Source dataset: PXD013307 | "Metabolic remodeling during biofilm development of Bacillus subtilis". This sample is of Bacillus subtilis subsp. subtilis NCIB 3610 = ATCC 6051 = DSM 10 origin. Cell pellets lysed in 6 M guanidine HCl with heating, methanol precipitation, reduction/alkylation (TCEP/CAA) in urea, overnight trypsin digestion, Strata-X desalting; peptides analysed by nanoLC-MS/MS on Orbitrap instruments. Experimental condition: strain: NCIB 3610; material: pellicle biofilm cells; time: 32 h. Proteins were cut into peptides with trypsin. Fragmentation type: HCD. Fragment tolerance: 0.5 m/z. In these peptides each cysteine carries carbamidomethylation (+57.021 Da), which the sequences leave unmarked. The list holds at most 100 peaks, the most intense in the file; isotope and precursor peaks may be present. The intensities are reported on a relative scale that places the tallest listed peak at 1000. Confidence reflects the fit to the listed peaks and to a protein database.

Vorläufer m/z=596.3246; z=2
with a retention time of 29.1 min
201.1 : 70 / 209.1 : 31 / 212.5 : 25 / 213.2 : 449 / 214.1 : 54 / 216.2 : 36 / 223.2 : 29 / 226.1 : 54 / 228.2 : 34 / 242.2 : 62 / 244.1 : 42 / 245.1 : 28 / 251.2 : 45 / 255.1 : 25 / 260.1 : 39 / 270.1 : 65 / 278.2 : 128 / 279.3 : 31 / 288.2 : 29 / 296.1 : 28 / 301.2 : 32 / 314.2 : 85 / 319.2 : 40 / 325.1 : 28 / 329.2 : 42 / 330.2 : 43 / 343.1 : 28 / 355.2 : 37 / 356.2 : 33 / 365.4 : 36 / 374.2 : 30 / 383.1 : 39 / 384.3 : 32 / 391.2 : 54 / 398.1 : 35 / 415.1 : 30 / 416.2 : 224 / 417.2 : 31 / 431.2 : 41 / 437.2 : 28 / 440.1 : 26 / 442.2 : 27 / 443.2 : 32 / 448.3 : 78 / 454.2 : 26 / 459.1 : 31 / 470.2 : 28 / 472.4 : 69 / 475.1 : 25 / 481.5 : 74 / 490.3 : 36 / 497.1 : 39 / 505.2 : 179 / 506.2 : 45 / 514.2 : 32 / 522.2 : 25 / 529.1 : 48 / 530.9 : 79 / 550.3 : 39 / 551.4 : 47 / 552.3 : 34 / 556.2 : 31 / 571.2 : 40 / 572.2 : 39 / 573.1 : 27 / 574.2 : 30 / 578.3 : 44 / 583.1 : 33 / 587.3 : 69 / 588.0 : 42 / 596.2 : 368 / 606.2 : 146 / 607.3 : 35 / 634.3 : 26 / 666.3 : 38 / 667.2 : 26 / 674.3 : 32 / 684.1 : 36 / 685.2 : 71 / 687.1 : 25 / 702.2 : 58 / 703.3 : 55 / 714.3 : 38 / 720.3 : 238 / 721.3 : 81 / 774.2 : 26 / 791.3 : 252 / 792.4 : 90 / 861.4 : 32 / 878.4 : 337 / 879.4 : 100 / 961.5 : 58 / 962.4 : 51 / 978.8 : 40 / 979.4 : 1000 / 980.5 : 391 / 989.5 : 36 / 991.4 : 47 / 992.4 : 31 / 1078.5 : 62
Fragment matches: 213.2 -> b2, 278.2 -> y2, 296.1 -> b3-H2O, 314.2 -> b3, 391.2 -> y3, 448.3 -> y4, 454.2 -> b5-H2O, 505.2 -> y5, 506.2 -> y5 isotope, 606.2 -> y6, 607.3 -> y6 isotope, 720.3 -> y7, 721.3 -> y7 isotope, 791.3 -> y8, 792.4 -> y8 isotope, 878.4 -> y9, 879.4 -> y9 isotope, 961.5 -> y10-H2O, 979.4 -> y10, 980.5 -> y10 isotope, 1078.5 -> y11
Best candidate: LVTSANTGGIMK, probability 99%
Modified residues: none; Chemical formula: C50H90N14O17S; Intensity explained: 52%; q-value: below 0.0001; Protein match: Dihydroxy-acid dehydratase (ilvD, P51785); Residues: 546-557; Taxon: Bacillus subtilis; Neutral mass: 1190.635 Da